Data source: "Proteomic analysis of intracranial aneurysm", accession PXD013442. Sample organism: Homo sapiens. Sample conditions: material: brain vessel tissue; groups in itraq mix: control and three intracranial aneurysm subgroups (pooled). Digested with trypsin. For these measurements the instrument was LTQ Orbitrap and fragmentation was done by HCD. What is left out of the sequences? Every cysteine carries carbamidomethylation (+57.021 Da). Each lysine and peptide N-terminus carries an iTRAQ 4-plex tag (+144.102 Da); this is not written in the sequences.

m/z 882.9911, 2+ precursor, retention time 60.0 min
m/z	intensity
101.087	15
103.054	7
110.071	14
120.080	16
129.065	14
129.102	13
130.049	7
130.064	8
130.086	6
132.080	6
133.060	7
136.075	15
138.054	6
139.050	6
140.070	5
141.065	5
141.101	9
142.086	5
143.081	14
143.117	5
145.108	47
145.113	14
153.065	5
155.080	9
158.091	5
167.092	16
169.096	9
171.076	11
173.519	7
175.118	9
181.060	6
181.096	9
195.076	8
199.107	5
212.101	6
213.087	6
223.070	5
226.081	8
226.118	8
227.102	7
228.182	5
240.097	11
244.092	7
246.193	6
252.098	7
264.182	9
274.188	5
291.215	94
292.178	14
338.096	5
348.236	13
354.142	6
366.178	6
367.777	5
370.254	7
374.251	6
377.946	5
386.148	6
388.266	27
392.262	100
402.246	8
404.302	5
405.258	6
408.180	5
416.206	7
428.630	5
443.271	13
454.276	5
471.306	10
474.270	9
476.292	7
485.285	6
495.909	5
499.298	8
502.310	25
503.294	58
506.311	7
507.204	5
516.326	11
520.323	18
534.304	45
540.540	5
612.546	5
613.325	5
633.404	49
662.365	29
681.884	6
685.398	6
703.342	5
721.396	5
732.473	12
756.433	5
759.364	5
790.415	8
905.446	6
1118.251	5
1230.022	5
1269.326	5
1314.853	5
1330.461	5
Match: FLEQQNQVLQTK at M+1
Probability correct: 90%
Formula: C73[13C]6H130N20[15N]2O23
Calculated monoisotopic mass: 1762.9821 Da
Bonds covered: 10 of 11
Neutral mass: 1763.968 Da (M+1 peak)
Order not fixed by the main ion series: N6-Q7
Peak labels: 120.080: imm F | 145.108: tag ion | 264.182: a1 | 274.188: y1-NH3 | 291.215: y1 | 292.178: b1 | 374.251: y2-H2O | 392.262: y2 | 405.258: b2 | 502.310: y3-H2O | 503.294: y3-NH3 | 506.311: a3 | 520.323: y3 | 534.304: b3 | 633.404: y4 | 662.365: b4 | 732.473: y5 | 790.415: b5